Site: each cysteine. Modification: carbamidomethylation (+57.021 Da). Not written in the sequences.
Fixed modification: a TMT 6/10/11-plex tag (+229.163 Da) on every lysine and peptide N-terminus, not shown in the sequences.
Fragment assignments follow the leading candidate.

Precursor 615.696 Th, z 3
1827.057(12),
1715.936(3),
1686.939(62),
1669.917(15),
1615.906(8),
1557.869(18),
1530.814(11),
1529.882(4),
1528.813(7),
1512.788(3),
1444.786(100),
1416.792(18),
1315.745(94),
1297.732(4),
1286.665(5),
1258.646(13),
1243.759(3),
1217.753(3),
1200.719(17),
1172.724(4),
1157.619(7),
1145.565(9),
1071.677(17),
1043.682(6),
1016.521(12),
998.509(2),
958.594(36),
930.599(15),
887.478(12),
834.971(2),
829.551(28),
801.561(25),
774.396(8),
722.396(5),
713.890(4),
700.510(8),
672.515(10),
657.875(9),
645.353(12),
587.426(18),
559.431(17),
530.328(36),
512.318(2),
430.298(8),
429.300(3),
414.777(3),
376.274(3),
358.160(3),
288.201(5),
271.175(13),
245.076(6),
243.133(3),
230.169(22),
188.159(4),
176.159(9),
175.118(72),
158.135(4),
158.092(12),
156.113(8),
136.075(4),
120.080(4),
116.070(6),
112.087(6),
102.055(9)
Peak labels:
b8: 1444.786
b7: 1315.745
y1: 175.118
b4: 958.594
y4: 530.328
b3: 829.551
a3: 801.561
intact tag: 230.169
b1: 587.426
b9: 1557.869
a8: 1416.792
b5: 1071.677
b6: 1200.719
a1: 559.431
a4: 930.599
y10: 1258.646
y2-17: 271.175
y7: 887.478
y1-17: 158.092
y5: 645.353
y8: 1016.521
a2: 672.515
y9: 1145.565
E immonium: 102.055
y6: 774.396
b2: 700.510
R-17 immonium: 112.087
a5: 1043.682
int ED: 245.076
y2: 288.201
a9: 1529.882
b7-18: 1297.732
a6: 1172.724
b8-18^2: 713.890
int LE: 243.133
int LED: 358.160
y4-18: 512.318
y8-18: 998.509
First choice: KLEELEDEILR
Probability correct: 99%
Lower-ranked matches: -
Modified residues: only the fixed ones
Calculated monoisotopic mass: 1844.0661 Da
Bonds covered: 10 of 10
Protein match: Dynein axonemal heavy chain 2 (NEMVEDRAFT_v1g173194, A7SQG6)
Residues: 3367-3377
Organism: Nematostella vectensis

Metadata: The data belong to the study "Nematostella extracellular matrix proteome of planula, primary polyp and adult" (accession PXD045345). The sample was obtained from Nematostella vectensis. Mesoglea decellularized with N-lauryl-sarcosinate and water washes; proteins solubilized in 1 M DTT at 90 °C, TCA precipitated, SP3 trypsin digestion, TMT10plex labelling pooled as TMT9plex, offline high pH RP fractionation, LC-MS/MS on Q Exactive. Sample details: material: decellularized mesoglea (extracellular matrix). Enzymatic digestion was performed using trypsin. Measured on Q Exactive.